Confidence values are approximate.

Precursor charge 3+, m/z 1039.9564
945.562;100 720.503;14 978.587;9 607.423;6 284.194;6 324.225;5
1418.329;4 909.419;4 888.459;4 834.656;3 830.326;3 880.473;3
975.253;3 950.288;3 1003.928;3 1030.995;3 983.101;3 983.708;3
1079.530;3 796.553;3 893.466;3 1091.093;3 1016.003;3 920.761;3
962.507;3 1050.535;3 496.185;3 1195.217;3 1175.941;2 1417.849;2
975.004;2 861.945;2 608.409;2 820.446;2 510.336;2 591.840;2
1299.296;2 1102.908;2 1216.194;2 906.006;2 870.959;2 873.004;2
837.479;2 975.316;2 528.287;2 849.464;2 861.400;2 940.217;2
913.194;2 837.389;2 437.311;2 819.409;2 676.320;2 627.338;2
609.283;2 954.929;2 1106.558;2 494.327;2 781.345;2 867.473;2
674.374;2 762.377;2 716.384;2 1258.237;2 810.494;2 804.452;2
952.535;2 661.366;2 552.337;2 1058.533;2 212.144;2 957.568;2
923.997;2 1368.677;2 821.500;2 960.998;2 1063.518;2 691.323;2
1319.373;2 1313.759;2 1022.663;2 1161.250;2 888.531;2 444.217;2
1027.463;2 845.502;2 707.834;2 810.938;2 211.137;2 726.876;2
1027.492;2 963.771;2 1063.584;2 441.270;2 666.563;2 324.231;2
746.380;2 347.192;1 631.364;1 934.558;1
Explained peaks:
- y_24^3, 945.56
- b_7, 720.50
- y_25^3, 978.59
- b_6, 607.42
- b_3, 284.19
- y_24^2, 1417.85
- b_5, 494.33
- y_8, 1022.66
Rank 1: AIVPILLDANVSTYDKIRIILLYIFLK, 60%
Neutral mass: 3116.847 Da

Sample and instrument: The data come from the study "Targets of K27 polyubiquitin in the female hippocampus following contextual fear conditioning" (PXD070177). In terms of species, the sample is from Rattus norvegicus. Conditions of this sample: strain: Sprague-Dawley; material: dorsal hippocampus CA1; extract: K27 polyubiquitin immunoprecipitation; sex: female. Digested with trypsin. Spectra were acquired on Bruker Daltonics timsTOF series.